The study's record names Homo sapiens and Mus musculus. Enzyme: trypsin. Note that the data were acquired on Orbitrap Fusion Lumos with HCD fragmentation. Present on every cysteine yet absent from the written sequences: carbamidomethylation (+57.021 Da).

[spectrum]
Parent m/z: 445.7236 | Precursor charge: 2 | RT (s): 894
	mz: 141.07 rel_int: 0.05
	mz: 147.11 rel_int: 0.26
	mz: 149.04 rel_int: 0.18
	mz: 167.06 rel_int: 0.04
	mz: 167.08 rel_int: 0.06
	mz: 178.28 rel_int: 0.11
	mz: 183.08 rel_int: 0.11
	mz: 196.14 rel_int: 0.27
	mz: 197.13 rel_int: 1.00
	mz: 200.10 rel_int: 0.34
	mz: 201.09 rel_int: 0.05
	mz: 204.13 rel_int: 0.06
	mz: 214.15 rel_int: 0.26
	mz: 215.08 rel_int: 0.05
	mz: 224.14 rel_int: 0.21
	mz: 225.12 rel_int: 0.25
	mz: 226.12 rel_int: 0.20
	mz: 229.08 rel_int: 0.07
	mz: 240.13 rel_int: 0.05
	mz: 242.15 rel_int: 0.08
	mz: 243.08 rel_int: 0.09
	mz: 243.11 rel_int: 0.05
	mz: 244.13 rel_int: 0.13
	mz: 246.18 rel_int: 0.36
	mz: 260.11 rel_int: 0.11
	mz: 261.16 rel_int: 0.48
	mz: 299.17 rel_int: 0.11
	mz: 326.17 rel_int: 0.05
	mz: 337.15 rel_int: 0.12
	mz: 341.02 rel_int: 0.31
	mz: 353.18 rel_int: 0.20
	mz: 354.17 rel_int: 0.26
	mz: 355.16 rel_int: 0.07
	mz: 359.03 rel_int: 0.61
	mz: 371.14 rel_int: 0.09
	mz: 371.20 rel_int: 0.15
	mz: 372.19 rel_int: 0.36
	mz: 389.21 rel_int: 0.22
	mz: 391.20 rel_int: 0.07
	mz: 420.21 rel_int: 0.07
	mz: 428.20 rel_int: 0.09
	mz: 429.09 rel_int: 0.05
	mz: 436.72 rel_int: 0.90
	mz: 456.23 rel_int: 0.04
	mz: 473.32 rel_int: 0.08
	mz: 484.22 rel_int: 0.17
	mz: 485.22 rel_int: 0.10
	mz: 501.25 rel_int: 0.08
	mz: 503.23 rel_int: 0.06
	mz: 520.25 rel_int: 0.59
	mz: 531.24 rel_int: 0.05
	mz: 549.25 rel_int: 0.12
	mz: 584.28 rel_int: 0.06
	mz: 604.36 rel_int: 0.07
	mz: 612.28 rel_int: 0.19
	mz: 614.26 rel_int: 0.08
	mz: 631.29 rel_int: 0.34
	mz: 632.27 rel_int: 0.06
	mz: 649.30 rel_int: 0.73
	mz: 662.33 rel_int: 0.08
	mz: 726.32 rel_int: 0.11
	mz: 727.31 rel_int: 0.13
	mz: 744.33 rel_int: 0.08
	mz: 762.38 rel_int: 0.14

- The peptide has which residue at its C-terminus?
  Lysine [K].

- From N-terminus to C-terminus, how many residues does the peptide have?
  7 amino acid residues.

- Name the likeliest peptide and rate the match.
  QLEMQNK
Posterior probability: 99%
Close rivals: -

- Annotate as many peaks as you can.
  y1 = 147.11, a2 = 214.15, b2-H2O = 224.14, b2-NH3 = 225.12, b2 = 242.15, int. QN = 243.11, y2-NH3 = 244.13, int. MQ = 260.11, y2 = 261.16, b3-H2O = 353.18, b3-NH3 = 354.17, y3-H2O = 371.20, y3-NH3 = 372.19, y3 = 389.21, prec-H2O 2+ = 436.72, b4-H2O = 484.22, y4-NH3 = 503.23, y4 = 520.25, b5-H2O = 612.28, y5-H2O = 631.29, y5-NH3 = 632.27, y5 = 649.30, b6-H2O = 726.32, b6-NH3 = 727.31, b6 = 744.33, y6 = 762.38

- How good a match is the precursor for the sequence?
  Calculated m/z 445.7237 implies an error of -0.1 ppm.

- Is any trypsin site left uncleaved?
  No.